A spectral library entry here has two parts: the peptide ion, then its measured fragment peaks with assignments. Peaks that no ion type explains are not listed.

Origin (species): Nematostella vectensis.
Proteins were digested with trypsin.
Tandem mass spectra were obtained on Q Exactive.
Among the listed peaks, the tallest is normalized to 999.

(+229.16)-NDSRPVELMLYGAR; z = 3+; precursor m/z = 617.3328
112.087 214 R-NH3 immonium
136.075 453 Y immonium
158.092 323 y1-NH3
175.118 818 y1
230.169 365 cleaved tag
286.150 154 y3-NH3
459.238 999 b2
466.239 145 y4
579.323 166 y5
685.343 311 b4-NH3
702.371 303 b4
710.361 176 y6
823.449 199 y7
952.488 189 y8
1027.534 184 b7
1140.617 209 b8
1148.609 465 y10
1271.657 429 b9
1384.740 277 b10
1391.742 951 y12
1604.823 136 b12
Conf.: 99%

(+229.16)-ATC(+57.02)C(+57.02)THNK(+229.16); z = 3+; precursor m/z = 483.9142
110.071 999 H immonium
133.043 251 C(cam) immonium
230.169 566 cleaved tag
252.108 42 internal HN
273.211 35 a1
301.206 92 b1
376.275 302 y1
402.253 146 b2
473.291 82 y2-NH3
490.317 646 y2
534.289 63 a3
562.284 190 b3
627.375 384 y3
694.319 109 a4
722.314 209 b4
728.424 62 y4
795.365 98 a5
805.348 68 b5-H2O
823.360 183 b5
1074.462 45 b7
Conf.: 99%

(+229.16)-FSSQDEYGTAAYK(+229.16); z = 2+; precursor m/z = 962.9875
136.075 84 Y immonium
230.169 999 cleaved tag
349.242 191 a1
376.274 509 y1
377.237 325 b1
436.274 61 a2
464.269 187 b2
539.337 351 y2
551.301 117 b3
610.373 272 y3
651.364 66 a4
679.358 118 b4
681.410 196 y4
782.457 92 y5
794.384 585 b5
839.479 279 y6
895.432 72 a6
923.427 324 b6
1002.542 197 y7
1058.495 76 a7
1086.490 152 b7
1113.573 60 y8-H2O
1131.584 241 y8
1143.511 105 b8
1226.548 54 b9-H2O
1244.558 116 b9
1246.612 112 y9
1297.584 56 b10-H2O
1315.594 131 b10
1386.632 154 b11
1461.699 67 y11
1548.732 120 y12
1549.698 92 b12
Conf.: 99%